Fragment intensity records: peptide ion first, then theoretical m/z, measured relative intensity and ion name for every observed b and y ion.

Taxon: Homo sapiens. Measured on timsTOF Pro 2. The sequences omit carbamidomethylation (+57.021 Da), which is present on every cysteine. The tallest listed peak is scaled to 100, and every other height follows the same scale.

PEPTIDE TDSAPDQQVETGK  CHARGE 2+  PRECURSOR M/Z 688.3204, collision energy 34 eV
304.114 77 b3
375.151 65 b4
434.225 64 y4
587.231 56 b6
789.410 41 y7
1001.490 38 y9
1071.459 38 b10
1159.559 100 y11

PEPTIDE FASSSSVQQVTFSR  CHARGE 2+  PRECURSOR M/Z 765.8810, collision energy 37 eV
262.151 24 y2
409.219 42 y3
480.209 36 b5
510.267 62 y4
567.241 36 b6
609.336 37 y5
737.394 100 y6
794.368 38 b8
865.453 94 y7
922.427 24 b9
964.521 30 y8
1021.495 23 b10
1051.553 45 y9
1138.585 16 y10
1225.617 23 y11
1312.649 9 y12

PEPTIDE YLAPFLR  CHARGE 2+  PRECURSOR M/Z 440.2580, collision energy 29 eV
277.155 26 b2
288.203 27 y2
435.271 25 y3
532.324 88 y4
603.361 100 y5
716.445 42 y6

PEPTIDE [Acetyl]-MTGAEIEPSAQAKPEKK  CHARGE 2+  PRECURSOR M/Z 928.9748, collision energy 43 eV
275.208 62 y2
403.165 55 b4
501.303 65 y4
532.207 100 b5
645.291 73 b6
700.435 87 y6
899.531 40 y8
1083.616 39 y10
1212.658 52 y11

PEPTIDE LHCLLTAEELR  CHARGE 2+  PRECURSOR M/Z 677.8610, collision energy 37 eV
251.150 89 b2
288.203 46 y2
411.181 100 b3
524.265 66 b4
546.288 37 y4
617.325 46 y5
637.349 42 b5
718.373 87 y6
738.397 37 b6
831.457 27 y7
938.476 34 b8
944.541 36 y8
1104.572 56 y9

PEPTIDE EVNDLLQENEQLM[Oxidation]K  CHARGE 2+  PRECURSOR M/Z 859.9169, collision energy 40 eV
229.118 43 b2
294.148 88 y2
343.161 100 b3
407.232 66 y3
458.188 51 b4
535.291 38 y4
571.272 98 b5
664.333 28 y5
684.356 44 b6
778.376 41 y6
907.419 29 y7
1035.478 87 y8
1148.562 60 y9
1261.646 20 y10
1312.602 40 b11

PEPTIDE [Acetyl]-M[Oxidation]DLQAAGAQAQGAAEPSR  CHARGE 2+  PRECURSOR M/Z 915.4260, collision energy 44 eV
305.080 55 b2
359.204 66 y3
418.164 100 b3
488.246 62 y4
546.223 58 b4
559.283 40 y5
617.260 11 b5
630.321 47 y6
687.342 37 y7
688.297 40 b6
745.319 48 b7
815.401 28 y8
816.356 20 b8
886.438 36 y9
1014.496 37 y10
1015.451 30 b10
1085.533 32 y11
1142.555 32 y12
1143.510 43 b11
1213.592 44 y13

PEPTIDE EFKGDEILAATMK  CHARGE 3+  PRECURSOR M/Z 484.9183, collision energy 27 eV
379.201 44 y3
450.238 33 y4
521.275 100 y5
634.359 92 y6
653.821 18 b12(2+)
706.304 30 b6
819.388 26 b7

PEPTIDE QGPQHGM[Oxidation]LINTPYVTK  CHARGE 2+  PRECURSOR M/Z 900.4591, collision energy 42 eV
248.160 100 y2
347.229 70 y3
411.199 54 b4
510.292 72 y4
548.258 32 b5
605.279 65 b6
607.345 66 y5
752.314 41 b7
822.436 50 y7
865.398 19 b8
1193.573 16 b11
1195.639 56 y10
1252.661 22 y11

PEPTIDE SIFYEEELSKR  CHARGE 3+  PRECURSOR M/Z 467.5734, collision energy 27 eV
381.211 40 y6(2+)
390.246 40 y3
445.733 64 y7(2+)
503.330 36 y4
527.264 100 y8(2+)
600.798 74 y9(2+)
632.373 63 y5
761.415 79 y6
890.458 28 y7
1053.521 32 y8